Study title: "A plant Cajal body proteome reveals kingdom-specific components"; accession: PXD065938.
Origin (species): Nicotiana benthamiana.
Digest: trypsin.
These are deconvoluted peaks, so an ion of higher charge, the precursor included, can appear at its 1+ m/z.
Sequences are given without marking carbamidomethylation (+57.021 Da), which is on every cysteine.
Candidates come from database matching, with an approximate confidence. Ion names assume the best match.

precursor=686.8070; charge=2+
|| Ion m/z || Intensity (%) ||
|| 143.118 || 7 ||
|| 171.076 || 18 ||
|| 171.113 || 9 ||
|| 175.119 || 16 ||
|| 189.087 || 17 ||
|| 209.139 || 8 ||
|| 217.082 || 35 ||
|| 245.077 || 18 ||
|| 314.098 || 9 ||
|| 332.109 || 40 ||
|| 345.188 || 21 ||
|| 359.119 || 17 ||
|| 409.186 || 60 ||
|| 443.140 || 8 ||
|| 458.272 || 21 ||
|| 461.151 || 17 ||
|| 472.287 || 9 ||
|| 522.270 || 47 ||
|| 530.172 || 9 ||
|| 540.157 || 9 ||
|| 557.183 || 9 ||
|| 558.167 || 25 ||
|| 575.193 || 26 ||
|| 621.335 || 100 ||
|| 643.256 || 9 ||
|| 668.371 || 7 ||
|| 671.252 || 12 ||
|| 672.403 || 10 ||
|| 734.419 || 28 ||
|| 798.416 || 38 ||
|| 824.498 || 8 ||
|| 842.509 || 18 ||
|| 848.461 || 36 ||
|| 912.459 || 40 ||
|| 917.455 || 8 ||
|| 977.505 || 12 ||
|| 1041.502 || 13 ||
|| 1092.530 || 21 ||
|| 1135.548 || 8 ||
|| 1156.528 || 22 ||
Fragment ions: 175.119 = y1, 409.186 = y3, 522.270 = y4, 798.416 = y6, 912.459 = y7, 1041.502 = y8, 1156.528 = y9, 217.082 = b2, 332.109 = b3, 461.151 = b4, 575.193 = b5, 345.188 = y3-CH4SO, 458.272 = y4-CH4SO, 621.335 = y5-CH4SO, 734.419 = y6-CH4SO, 848.461 = y7-CH4SO, 977.505 = y8-CH4SO, 1092.530 = y9-CH4SO, 314.098 = b3-H2O, 443.140 = b4-H2O, 557.183 = b5-H2O, 558.167 = b5-NH3, 671.252 = b6-NH3, 189.087 = a2, 245.077 = internal DE, 359.119 = internal DEN
Sequence: TDDENIYISM[Oxidation]R
Posterior probability: 0.99
Chemical formula: C56H89N15O23S; Bonds covered: 7 of 10; Measured neutral mass: 1371.599 Da; Residues the ladder does not order: T1-D2, I6-Y7, S9-M10